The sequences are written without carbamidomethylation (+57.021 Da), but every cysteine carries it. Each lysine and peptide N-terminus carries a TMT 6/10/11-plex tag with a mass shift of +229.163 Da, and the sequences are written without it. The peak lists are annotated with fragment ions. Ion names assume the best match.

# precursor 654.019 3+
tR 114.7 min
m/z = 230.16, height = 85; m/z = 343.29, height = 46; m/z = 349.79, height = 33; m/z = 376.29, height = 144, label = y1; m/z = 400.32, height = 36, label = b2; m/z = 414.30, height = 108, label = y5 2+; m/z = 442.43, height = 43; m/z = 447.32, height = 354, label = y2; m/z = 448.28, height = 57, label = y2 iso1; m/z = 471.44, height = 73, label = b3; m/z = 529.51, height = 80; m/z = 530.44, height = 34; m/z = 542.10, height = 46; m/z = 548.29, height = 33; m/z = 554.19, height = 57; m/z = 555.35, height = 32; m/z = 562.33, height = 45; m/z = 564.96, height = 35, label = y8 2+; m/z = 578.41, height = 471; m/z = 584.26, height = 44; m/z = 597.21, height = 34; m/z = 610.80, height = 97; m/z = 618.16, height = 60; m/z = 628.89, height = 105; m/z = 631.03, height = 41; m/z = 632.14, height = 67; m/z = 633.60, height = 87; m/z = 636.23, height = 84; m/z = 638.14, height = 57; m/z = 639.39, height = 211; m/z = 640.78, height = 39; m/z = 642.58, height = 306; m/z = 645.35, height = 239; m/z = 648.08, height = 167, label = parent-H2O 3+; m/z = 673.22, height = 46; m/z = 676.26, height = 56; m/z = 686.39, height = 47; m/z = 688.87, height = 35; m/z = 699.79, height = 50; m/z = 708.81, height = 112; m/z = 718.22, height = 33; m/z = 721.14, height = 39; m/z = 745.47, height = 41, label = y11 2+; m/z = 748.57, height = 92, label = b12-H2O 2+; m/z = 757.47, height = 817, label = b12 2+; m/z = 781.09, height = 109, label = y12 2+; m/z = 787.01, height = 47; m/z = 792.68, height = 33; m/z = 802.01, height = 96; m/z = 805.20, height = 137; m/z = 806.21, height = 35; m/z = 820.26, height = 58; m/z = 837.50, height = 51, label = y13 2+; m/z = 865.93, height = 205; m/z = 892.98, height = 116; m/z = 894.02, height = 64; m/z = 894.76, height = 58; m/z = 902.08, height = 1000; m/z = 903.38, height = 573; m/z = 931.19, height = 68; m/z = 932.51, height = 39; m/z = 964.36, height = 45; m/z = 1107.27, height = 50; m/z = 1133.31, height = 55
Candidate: GLAITFVSDENDAK and a sodium ion in place of a proton (+21.982 Da), position not fixed by the fragments
Estimated probability: 90%
Precursor neutral mass: 1959.035 Da

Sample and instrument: Sample from Homo sapiens. The sample: run type: fraction series; material: hiPSC-derived pancreatic endocrine cells and adult pancreatic islets (mixed in TMT pool); extract: basic pH reversed-phase peptide fraction. The digesting enzyme was trypsin. Fragmentation was carried out by CID, with Orbitrap Fusion as the instrument. Fragment m/z values are accurate only to about 0.5.